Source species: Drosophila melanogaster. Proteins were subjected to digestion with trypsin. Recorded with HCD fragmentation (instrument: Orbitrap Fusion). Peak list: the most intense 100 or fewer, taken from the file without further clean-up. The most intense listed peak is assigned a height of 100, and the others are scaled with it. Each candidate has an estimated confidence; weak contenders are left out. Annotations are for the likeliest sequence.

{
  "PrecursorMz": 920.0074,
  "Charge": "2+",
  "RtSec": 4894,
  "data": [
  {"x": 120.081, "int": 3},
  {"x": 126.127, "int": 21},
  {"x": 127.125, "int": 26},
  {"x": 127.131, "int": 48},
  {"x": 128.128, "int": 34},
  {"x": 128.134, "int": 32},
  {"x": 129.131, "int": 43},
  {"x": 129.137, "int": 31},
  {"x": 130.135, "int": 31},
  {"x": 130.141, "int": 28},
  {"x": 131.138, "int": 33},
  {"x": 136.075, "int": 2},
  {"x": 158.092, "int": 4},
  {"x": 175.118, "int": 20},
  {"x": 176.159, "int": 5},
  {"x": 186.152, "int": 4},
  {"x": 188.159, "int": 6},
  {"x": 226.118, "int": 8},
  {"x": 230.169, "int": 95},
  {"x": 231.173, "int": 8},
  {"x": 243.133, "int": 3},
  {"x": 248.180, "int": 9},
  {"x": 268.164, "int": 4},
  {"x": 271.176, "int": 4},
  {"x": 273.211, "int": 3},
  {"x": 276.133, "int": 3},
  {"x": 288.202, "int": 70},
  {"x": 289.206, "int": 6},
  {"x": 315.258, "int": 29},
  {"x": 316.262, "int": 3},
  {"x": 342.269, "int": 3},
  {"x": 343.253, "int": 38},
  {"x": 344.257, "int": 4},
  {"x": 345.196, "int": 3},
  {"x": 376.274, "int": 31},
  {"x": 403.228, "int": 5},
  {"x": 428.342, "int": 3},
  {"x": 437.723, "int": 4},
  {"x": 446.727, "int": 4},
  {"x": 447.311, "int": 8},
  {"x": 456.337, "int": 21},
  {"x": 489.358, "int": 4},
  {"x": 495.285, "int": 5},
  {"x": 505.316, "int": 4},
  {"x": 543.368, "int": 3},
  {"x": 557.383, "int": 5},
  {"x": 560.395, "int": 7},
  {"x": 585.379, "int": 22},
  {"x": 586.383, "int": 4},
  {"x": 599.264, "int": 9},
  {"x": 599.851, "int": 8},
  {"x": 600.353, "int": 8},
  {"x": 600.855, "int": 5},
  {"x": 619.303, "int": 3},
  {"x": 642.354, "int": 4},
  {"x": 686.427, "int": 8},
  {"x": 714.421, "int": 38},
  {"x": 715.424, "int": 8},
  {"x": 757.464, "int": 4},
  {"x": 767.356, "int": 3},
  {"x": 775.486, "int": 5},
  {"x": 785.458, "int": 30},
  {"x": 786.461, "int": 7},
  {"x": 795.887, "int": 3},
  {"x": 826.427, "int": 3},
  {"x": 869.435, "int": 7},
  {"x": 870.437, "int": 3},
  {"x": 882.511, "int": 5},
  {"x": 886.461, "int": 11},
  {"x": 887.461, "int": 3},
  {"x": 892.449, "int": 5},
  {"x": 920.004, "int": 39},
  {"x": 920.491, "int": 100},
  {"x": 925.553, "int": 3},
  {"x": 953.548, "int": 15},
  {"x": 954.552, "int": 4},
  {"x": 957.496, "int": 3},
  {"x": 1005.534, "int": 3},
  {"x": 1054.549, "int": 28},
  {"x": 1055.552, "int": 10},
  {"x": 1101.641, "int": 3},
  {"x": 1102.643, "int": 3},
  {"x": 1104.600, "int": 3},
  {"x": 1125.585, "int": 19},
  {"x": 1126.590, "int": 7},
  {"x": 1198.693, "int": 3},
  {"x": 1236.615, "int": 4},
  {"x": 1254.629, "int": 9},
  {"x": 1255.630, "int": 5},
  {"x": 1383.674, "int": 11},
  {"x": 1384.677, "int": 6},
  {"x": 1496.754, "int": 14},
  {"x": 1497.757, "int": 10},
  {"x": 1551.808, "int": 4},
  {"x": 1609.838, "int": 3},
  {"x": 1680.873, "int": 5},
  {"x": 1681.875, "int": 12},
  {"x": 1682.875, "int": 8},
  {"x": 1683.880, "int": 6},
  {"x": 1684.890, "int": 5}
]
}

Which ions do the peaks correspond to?
230.17 [whole tag]; 288.20 [y2]; 127.13 [reporter]; 129.13 [reporter]; 920.00 [parent²⁺]; 714.42 [b4]; 343.25 [b1]; 128.13 [reporter]; 131.14 [reporter]; 128.13 [reporter]; 129.14 [reporter]; 130.14 [reporter]; 785.46 [b5]; 315.26 [a1]; 130.14 [reporter]; 1054.55 [y10]; 127.13 [reporter]; 585.38 [b3]; 126.13 [reporter]; 456.34 [b2]; 175.12 [y1]; 1125.59 [y11]; 953.55 [b7]; 1496.75 [y14]; 1383.67 [y13]; 886.46 [y8]; 1055.55 [y10+i]; 1497.76 [y14+i]; 1254.63 [y12]; 599.26 [PGLSED internal]; 231.17 [whole tag+i]; 686.43 [a4]; 715.42 [b4+i]; 226.12 [APG internal]; 786.46 [b5+i]; 869.44 [y8-NH3]; 1126.59 [y11+i]; 1384.68 [y13+i]; 289.21 [y2+i]; 882.51 [b6]; 403.23 [y3]; 557.38 [a3]; 1255.63 [y12+i]; 158.09 [y1-NH3]; 271.18 [y2-NH3]; 344.26 [b1+i]; 1551.81 [b13]; 954.55 [b7+i]; 268.16 [PGL internal]; 757.46 [a5]; 1236.62 [y12-H2O]; 586.38 [b3+i]; 887.46 [y8+i]; 428.34 [a2]; 870.44 [y8-NH3+i]; 243.13 [IE internal]; 957.50 [y9]; 925.55 [a7]; 619.30 [y5]; 316.26 [a1+i]

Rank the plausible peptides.
[+229.1629]-IIEEAPAPGLSEDLR - 0.99

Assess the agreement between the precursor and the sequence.
Since the calculated m/z is 920.0067, the error works out to +0.8 ppm.

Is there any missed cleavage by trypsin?
No, none.